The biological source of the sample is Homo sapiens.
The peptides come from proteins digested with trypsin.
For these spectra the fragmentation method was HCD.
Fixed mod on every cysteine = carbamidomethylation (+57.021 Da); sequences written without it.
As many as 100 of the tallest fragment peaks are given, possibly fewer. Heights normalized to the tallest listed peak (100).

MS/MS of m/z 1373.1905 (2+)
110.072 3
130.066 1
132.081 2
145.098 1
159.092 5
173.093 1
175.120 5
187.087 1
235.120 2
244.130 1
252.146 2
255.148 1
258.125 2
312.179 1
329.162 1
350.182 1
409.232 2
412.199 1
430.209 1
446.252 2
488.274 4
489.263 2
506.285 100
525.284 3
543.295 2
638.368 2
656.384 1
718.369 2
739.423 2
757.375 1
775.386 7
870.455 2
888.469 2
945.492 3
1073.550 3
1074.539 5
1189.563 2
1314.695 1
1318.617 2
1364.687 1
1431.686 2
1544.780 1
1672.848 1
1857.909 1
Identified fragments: 175.120 [y1 +R]; 312.179 [y2 +H]; 409.232 [y3 +P]; 506.285 [y4 +P]; 718.369 [y6 +PD]; 775.386 [y7 +G]; 945.492 [y9 +GL]; 1074.539 [y10 +E]; 1189.563 [y11 +D]; 1318.617 [y12 +E]; 1431.686 [y13 +L]; 1544.780 [y14 +L]; 1672.848 [y15 +Q]; 173.093 [b2 +TA]; 244.130 [b3 +A]; 430.209 [b4 +W]; 543.295 [b5 +L]; 656.384 [b6 +L]; 888.469 [b8 +TM]; 1073.550 [b10 +NA]; 1314.695 [b12 +QL]; 1857.909 [b17]; 488.274 [y4-H2O]; 489.263 [y4-NH3]; 757.375 [y7-H2O]; 412.199 [b4-H2O]; 525.284 [b5-H2O]; 638.368 [b6-H2O]; 739.423 [b7-H2O]; 870.455 [b8-H2O]; 145.098 [a2]; 1364.687 [parent-NH3^2]; 235.120 [int(PH)]; 258.125 [int(AW)]; 329.162 [int(AAW)]; 110.072 [imm H]; 159.092 [imm W]
Matches:
#1 TAAWLLTMNAQLLEDEGLGPDPPHR: confident, 99%
Chemical formula: C121H189N33O38S
Error: +2.6 ppm
Protein: Disabled homolog 2-interacting protein (DAB2IP, Q5VWQ8)
Protein's organism: Homo sapiens
Precursor neutral mass: 2744.366 Da
Order not shown by the fragments: T1-A2, T7-M8, N9-A10, P20-D21